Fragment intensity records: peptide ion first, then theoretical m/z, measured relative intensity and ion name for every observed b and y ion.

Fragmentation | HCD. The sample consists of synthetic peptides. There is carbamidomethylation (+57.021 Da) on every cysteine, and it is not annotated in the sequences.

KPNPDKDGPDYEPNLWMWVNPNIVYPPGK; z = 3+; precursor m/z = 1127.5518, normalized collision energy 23
226.1550,5 b2
301.1870,7 y3
340.1979,4 b3
398.2398,100 y4
532.7540,1 b10^2
552.2776,3 b5
561.3031,20 y5
660.3715,6 y6
678.8069,7 b12^2
680.3726,3 b6
727.3333,2 b13^2
784.3548,4 b14^2
795.3995,4 b7
840.8969,25 b15^2
933.9365,30 b16^2
984.5513,26 y9
999.4567,36 b17^2
1013.0244,4 y17^2
1064.5007,6 b10
1092.4963,21 b18^2
1098.5942,31 y10
1142.0306,26 b19^2
1197.6626,20 y11
1199.0520,23 b20^2
1227.5641,4 b11
1356.6067,14 b12
1361.1420,3 b23^2
1383.7419,19 y12
1410.6761,8 b24^2
1492.2078,24 b25^2
1514.7825,12 y13
1680.7864,4 b15
1700.8617,7 y14

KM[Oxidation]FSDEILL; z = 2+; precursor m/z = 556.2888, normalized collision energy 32
132.1019,24 y1
245.1860,38 y2
276.1376,3 b2
377.6574,3 b6^2
423.2061,3 b3
625.2650,11 b5
754.3076,72 b6
867.3917,100 b7
980.4758,16 b8

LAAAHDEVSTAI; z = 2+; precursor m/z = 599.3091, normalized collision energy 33
132.1019,86 y1
185.1284,36 b2
203.1390,97 y2
256.1656,8 b3
304.1867,6 y3
327.2027,4 b4
354.6692,15 b7^2
404.2034,24 b8^2
447.7194,5 b9^2
464.2616,23 b5
498.2433,5 b10^2
579.2885,27 b6
708.3311,87 b7
807.3995,100 b8
894.4316,26 b9
995.4792,19 b10
1066.5164,19 b11

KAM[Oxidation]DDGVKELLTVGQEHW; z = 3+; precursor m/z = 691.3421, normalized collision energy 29
200.1394,6 b2
205.0972,16 y1
342.1561,62 y2
347.1747,6 b3
378.1772,1 y6^2
428.7010,2 y7^2
431.2104,2 b8^2
462.2017,13 b4
471.1987,14 y3
485.2431,1 y8^2
495.7317,71 b9^2
552.2737,74 b10^2
577.2286,20 b5
599.2573,8 y4
608.8157,31 b11^2
634.2501,6 b6
656.2787,88 y5
659.3396,17 b12^2
670.3539,37 y11^2
708.8738,9 b13^2
733.3185,78 b7
737.3845,5 b14^2
748.3988,5 y13^2
755.3471,52 y6
801.4138,4 b15^2
805.9123,4 y14^2
856.3948,100 y7
861.4135,16 b8
863.4258,3 y15^2
865.9351,9 b16^2
934.4645,6 b17^2
936.9435,5 y16^2
969.4789,45 y8
972.4620,11 y17^2
990.4561,5 b9
1082.5629,17 y9
1103.5402,4 b10
1211.6055,9 y10
1216.6241,1 b11

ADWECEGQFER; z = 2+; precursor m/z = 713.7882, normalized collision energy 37
175.1190,32 y1
187.0713,7 b2
304.1616,11 y2
373.1506,8 b3
451.2299,19 y3
502.1932,5 b4
579.2885,6 y4
636.3100,62 y5
765.3526,37 y6
925.3832,100 y7
1054.4258,67 y8
1240.5051,10 y9

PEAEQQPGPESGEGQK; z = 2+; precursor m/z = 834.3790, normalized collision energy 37
147.1128,6 y1
227.1026,62 b2
275.1714,2 y2
298.1397,47 b3
332.1928,15 y3
416.1958,1 y8^2
427.1823,30 b4
461.2354,5 y4
493.2329,2 y10^2
518.2569,15 y5
555.2409,18 b5
605.2889,28 y6
683.2995,12 b6
734.3315,2 y7
831.3843,23 y8
837.3737,1 b8
888.4058,20 y9
985.4585,100 y10
1113.5171,1 y11
1207.5226,1 b12
1241.5757,1 y12
1370.6183,2 y13
1441.6554,2 y14

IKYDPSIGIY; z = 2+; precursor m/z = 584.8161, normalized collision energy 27
182.0812,71 y1
242.1863,7 b2
295.1652,9 y2
352.1867,3 y3
352.6843,1 b6^2
405.2496,3 b3
409.2263,2 b7^2
437.7371,21 b8^2
465.2708,3 y4
494.2791,7 b9^2
520.2766,15 b4
552.3028,1 y5
617.3293,1 b5
649.3555,13 y6
704.3614,11 b6
764.3825,1 y7
817.4454,20 b7
874.4669,100 b8
927.4458,1 y8
987.5510,57 b9
1055.5408,5 y9

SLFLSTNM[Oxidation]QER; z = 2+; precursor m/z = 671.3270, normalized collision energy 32
175.1190,25 y1
201.1234,59 b2
304.1616,4 y2
348.1918,53 b3
432.2201,14 y3
441.1927,4 y7^2
497.7347,5 y8^2
571.2690,4 y9^2
579.2555,6 y4
693.2985,13 y5
794.3461,26 y6
881.3782,100 y7
994.4622,36 y8
1141.5306,23 y9